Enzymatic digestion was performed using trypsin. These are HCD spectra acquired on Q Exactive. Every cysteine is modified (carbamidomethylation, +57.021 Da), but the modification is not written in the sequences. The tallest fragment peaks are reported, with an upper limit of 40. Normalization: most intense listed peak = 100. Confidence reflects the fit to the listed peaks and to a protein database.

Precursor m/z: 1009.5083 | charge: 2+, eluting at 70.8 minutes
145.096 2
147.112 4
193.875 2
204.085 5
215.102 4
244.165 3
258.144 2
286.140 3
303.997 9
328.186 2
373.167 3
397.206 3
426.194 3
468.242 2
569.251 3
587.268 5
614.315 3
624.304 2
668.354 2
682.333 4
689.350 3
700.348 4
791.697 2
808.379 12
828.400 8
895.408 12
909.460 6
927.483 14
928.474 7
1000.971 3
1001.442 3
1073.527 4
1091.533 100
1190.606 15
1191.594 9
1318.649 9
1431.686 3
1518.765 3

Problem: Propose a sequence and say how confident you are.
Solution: DVLGDSLQVPVSPSSSTSSR
Posterior probability: 99%
Alternatives: none found

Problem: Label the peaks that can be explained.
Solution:
- y11, 1091.533
- y12, 1190.606
- b9, 927.483
- y8, 808.379
- y9, 895.408
- y13, 1318.649
- b8, 828.400
- b9-H2O, 909.460
- b6, 587.268
- b7, 700.348
- b7-H2O, 682.333
- y11-H2O, 1073.527
- b2, 215.102
- internal LGD, 286.140
- y15, 1518.765
- b6-H2O, 569.251
- internal PVSPS, 468.242
- b3, 328.186
- y6, 624.304

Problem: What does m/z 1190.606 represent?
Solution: mz=1190.606; ion=y12; description=the last 12 residues (VPVSPSSSTSSR), charge 1+

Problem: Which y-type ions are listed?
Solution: y6, y8, y9, y11, y12, y13 and y15.